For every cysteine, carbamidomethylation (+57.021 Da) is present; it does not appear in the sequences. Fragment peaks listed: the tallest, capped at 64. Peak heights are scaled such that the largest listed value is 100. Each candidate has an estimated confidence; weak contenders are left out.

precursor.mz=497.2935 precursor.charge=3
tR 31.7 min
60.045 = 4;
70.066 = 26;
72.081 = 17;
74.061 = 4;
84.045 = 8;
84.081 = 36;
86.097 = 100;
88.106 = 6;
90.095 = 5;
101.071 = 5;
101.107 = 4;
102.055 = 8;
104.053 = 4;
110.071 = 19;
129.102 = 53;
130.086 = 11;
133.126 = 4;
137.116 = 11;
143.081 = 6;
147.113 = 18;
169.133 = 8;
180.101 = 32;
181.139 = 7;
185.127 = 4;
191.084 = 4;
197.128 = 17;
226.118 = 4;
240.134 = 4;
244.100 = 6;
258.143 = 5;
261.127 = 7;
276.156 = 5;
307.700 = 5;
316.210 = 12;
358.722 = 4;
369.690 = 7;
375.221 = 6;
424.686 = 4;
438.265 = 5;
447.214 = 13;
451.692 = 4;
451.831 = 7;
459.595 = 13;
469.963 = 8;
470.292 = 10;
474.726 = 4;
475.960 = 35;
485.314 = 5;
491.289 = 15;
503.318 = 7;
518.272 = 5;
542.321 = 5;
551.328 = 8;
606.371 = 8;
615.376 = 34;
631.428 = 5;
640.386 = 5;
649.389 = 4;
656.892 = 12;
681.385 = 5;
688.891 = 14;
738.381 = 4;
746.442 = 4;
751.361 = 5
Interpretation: IM[Oxidation]KDILEKKVEK
Chance of being right: 99%
Alternatives: nothing close
Chemical formula: C66H120N16O20S
Calculated mass: 1488.8586 Da
Mass error: +0.1 ppm
Share of listed intensity explained: 64%
Protein: Heat shock protein HSP 90-alpha (HSP90AA1, P07900)
Position in protein: 574-585
Species: Homo sapiens
Fragment annotation: 86.097 [immonium L/I]; 129.102 [y1-H2O]; 84.081 [immonium K-NH3]; 475.960 [precursor-CH4SO^3]; 615.376 [y10^2]; 147.113 [y1]; 197.128 [b2-CH4SO]; 72.081 [immonium V]; 491.289 [precursor-H2O^3]; 688.891 [y11^2]; 459.595 [y11^3]; 316.210 [y5^2]; 656.892 [y11-CH4SO^2]; 130.086 [y1-NH3]; 606.371 [y10-H2O^2]; 551.328 [y9^2]; 84.045 [immonium E-H2O]; 102.055 [immonium E]; 503.318 [y4]; 261.127 [b2]; 375.221 [y3]; 542.321 [y9-H2O^2]; 307.700 [y5-NH3^2]; 258.143 [y2-H2O]; 276.156 [y2]; 101.107 [immonium K]; 74.061 [y1^2]; 104.053 [immonium M]

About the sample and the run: The sample was obtained from Homo sapiens. Experimental condition: strain: U2OS; material: cells; extract: cytosolic fraction; method: SILAC labelling, Q Exactive. Peptides were generated by digestion with trypsin. For these spectra the fragmentation method was HCD.